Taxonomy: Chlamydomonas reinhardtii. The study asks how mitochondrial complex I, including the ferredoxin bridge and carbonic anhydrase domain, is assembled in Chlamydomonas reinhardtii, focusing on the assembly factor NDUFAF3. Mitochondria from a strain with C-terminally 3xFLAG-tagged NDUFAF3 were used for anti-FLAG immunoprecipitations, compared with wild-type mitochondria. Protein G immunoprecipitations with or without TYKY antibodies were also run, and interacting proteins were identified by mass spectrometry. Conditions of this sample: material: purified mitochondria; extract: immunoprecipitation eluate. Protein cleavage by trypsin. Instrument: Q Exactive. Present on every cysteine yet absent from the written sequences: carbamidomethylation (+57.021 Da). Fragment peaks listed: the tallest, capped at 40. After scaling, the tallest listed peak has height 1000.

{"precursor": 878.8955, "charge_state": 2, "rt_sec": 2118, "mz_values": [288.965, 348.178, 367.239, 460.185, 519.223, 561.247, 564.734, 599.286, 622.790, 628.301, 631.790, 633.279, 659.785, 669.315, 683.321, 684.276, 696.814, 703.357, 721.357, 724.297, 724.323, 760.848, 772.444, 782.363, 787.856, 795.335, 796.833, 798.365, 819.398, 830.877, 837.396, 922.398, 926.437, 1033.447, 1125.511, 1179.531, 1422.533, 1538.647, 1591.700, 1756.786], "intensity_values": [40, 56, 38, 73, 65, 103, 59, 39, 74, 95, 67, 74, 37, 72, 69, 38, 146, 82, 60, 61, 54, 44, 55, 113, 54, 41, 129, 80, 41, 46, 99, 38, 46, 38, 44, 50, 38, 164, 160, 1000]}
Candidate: TTDKDYIASEHMQAF [99%]
PTMs: none
Monoisotopic mass: 1755.7774 Da
Explained intensity: 50%
Backbone bonds with an ion: 7 of 14
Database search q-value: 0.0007
Specificity: one end was not made by the enzyme
Ions assigned:
561.247: b5
633.279: y5
696.814: b12 2+
724.323: b6
760.848: b13 2+
787.856: b14-NH3 2+
819.398: b7-H2O
837.396: b7
1179.531: y10-NH3
1591.700: b14
1756.786: parent